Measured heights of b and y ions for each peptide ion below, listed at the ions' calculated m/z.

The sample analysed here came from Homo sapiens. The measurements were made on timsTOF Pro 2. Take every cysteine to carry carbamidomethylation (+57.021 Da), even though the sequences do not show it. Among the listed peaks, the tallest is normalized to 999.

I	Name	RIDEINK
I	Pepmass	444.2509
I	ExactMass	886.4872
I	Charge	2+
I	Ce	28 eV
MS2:
261.1557[115] y2, 270.1924[49] b2,
374.2398[99] y3, 385.2194[558] b3,
503.2824[42] y4, 514.2620[999] b4,
618.3093[47] y5, 627.3461[702] b5,
731.3934[26] y6, 741.3890[293] b6

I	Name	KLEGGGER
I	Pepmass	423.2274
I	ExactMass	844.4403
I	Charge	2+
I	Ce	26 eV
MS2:
242.1863[95] b2, 361.1830[85] y3,
371.2289[105] b3, 418.2045[81] y4,
475.2260[347] y5, 542.2933[79] b6,
604.2686[999] y6, 671.3359[50] b7,
717.3526[751] y7

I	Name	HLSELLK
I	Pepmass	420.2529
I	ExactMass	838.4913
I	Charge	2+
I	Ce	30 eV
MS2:
251.1503[594] b2, 260.1969[154] y2,
338.1823[454] b3, 373.2809[175] y3,
467.2249[999] b4, 502.3235[245] y4,
580.3090[405] b5, 589.3555[307] y5,
693.3930[70] b6, 702.4396[300] y6

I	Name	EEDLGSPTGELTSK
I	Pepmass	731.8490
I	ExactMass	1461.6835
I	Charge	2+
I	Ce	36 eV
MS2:
259.0925[231] b2, 335.1925[485] y3,
374.1194[649] b3, 448.2766[469] y4,
487.2035[141] b4, 544.2249[226] b5,
577.3192[119] y5, 631.2570[231] b6,
634.3406[158] y6, 728.3098[192] b7,
735.3883[237] y7, 832.4411[999] y8,
919.4731[260] y9, 976.4946[835] y10,
1089.5786[243] y11, 1204.6056[79] y12

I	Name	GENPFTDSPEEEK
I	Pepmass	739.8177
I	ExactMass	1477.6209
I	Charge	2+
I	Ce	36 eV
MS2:
276.1554[340] y2, 301.1143[644] b3,
398.1670[282] b4, 405.1980[72] y3,
534.2406[362] y4, 545.2354[369] b5,
631.2933[420] y5, 646.2831[174] b6,
718.3254[507] y6, 833.3523[376] y7,
848.3421[159] b8, 934.4000[999] y8,
945.3948[72] b9, 1074.4375[159] b10,
1081.4684[224] y9, 1178.5211[427] y10,
1292.5641[166] y11

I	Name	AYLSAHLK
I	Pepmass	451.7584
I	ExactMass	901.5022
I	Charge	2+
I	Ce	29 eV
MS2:
235.1077[200] b2, 260.1969[250] y2,
348.1918[305] b3, 397.2558[599] y3,
435.2238[50] b4, 468.2929[210] y4,
555.3250[889] y5, 668.4090[999] y6,
831.4723[195] y7

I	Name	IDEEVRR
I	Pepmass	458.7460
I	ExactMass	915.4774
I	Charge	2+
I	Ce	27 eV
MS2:
229.1183[207] b2, 358.1609[482] b3,
430.2885[999] y3, 487.2035[396] b4,
559.3311[207] y4, 688.3737[758] y5,
742.3730[568] b6, 803.4006[431] y6

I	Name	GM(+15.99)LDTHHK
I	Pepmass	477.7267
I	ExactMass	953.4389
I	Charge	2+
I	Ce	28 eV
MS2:
284.1717[714] y2, 421.2306[999] y3,
522.2783[412] y4, 637.3052[159] y5,
671.2817[698] b6, 750.3893[729] y6

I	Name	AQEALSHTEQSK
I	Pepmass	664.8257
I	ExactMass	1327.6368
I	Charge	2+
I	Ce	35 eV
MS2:
234.1448[674] y2, 329.1456[546] b3,
400.1827[999] b4, 491.2460[500] y4,
513.2667[128] b5, 592.2937[372] y5,
600.2988[256] b6, 729.3526[546] y6,
816.3846[593] y7, 929.4687[256] y8,
1000.5058[441] y9, 1182.5386[441] b11

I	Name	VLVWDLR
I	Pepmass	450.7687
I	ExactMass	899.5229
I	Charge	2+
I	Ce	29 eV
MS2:
213.1598[101] b2, 288.2030[741] y2,
312.2282[80] b3, 403.2299[268] y3,
589.3093[879] y4, 688.3777[999] y5,
801.4617[324] y6

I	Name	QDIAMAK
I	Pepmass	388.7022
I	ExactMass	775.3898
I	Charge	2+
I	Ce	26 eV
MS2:
218.1499[221] y2, 349.1904[999] y3,
420.2275[681] y4, 428.2140[106] b4,
533.3116[310] y5, 559.2545[389] b5,
630.2916[371] b6, 648.3385[97] y6

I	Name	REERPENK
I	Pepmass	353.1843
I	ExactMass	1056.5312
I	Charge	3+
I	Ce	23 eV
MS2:
244.1292[363] y4^2, 261.1557[326] y2,
286.1510[429] b2, 334.6774[370] b5^2,
386.7010[340] y6^2, 390.1983[422] y3,
399.1987[540] b6^2, 415.1936[651] b3,
451.2223[333] y7^2, 456.2201[999] b7^2,
487.2511[215] y4, 772.3948[163] y6,
797.3900[289] b6, 901.4374[289] y7

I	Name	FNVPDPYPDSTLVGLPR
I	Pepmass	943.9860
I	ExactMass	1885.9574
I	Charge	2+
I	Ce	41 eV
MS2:
262.1186[790] b2, 272.1717[472] y2,
361.1870[999] b3, 442.2773[252] y4,
541.3456[110] y5, 573.2667[241] b5,
654.4297[252] y6, 670.3195[121] b6,
833.3828[263] b7, 842.5094[439] y8,
1054.5891[373] y10